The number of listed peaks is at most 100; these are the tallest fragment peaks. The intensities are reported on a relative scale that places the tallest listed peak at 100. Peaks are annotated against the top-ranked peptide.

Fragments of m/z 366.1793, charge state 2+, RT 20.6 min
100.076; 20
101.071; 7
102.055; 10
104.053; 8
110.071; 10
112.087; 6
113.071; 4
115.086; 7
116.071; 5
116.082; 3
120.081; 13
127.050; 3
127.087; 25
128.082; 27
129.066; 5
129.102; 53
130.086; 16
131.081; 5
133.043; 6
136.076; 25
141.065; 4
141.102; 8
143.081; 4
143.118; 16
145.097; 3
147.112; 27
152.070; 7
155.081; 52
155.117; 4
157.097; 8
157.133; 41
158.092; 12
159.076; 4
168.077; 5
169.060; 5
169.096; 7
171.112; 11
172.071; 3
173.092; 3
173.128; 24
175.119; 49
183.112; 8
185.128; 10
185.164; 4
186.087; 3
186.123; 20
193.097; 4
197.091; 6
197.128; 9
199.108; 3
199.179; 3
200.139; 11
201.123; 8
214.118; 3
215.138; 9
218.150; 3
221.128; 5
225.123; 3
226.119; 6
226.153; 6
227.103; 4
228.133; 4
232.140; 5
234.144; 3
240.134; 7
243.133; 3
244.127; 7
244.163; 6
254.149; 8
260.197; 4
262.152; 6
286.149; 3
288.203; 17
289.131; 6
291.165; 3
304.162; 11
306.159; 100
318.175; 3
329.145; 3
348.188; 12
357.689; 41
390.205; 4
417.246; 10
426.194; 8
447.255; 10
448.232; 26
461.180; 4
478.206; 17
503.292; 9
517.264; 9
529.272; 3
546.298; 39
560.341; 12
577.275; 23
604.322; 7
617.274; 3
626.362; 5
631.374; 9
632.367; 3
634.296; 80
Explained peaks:
mz,ion
175.12,y1 +R
306.16,y2 +M
478.21,y4 +GD
577.28,y5 +V
634.30,y6 +G
155.08,b2 +PG
254.15,b3 +V
426.19,b5 +GD
158.09,y1-NH3
289.13,y2-NH3
461.18,y4-NH3
617.27,y6-NH3
127.09,a2
226.15,a3
214.12,int GVG
329.15,int GVGD
104.05,Imm-M
112.09,Imm-R-NH3
Proposed sequence: PGVGDMR (very likely)
Modifications: none; Elemental formula: C29H50N10O10S; Monoisotopic mass: 730.3432 Da; Matched intensity: 34%; Measured neutral mass: 730.344 Da; Stretches of unproven order: G4-D5

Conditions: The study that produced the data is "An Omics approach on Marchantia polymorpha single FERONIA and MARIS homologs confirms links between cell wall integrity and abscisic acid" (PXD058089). The biological source of the sample is Marchantia polymorpha. Experimental condition: run type: fraction series; material: thallus with rhizoids; pooled conditions: Tak-1, Tak-2, Mpfer-1, Mpmri-1; extract: strong cation exchange fractionation; fraction: SCX fraction 7. Enzyme used for proteolysis: trypsin. The instrument in this experiment was Q Exactive Plus; ions were fragmented by HCD.